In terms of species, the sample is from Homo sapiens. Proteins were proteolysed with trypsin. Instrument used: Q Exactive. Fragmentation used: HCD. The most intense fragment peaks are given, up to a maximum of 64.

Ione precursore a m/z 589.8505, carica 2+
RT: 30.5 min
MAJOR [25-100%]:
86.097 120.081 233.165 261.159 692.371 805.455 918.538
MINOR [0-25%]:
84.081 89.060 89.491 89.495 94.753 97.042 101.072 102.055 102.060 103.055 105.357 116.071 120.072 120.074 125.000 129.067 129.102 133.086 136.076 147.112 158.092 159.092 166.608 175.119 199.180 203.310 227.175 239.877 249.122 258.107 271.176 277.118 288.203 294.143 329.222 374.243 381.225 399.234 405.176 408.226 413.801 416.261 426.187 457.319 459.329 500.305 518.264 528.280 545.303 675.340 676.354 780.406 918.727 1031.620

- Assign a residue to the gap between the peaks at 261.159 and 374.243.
  The peaks are 113.084 apart, matching leucine or isoleucine (L/I) with residue mass 113.084.

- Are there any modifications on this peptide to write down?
  None.

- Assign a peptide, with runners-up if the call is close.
  FIIIFEQIR
Estimated confidence: very high
Not ruled out: none found

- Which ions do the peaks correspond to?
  {"86.097": "L/I immonium", "101.072": "Q immonium", "102.055": "E immonium", "120.081": "F immonium", "158.092": "y1-NH3+", "175.119": "y1+", "199.180": "internal-II-CO", "227.175": "internal-II", "233.165": "a2+", "249.122": "internal-FE-CO", "258.107": "internal-EQ", "261.159": "b2+", "271.176": "y2-NH3+", "277.118": "internal-FE", "288.203": "y2+", "374.243": "b3+", "399.234": "y3-NH3+", "405.176": "internal-FEQ", "416.261": "y3+", "528.280": "y4-NH3+", "545.303": "y4+", "675.340": "y5-NH3+", "692.371": "y5+", "805.455": "y6+", "918.538": "y7+", "1031.620": "y8+"}

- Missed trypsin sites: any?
  There are none.

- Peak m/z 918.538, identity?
  mz=918.538; ion=y7+; description=the last 7 residues (IIFEQIR), charge 1+

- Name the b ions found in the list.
  b2 and b3.

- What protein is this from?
  Sterol O-acyltransferase 1 (SOAT1, P35610), residues 254 to 262.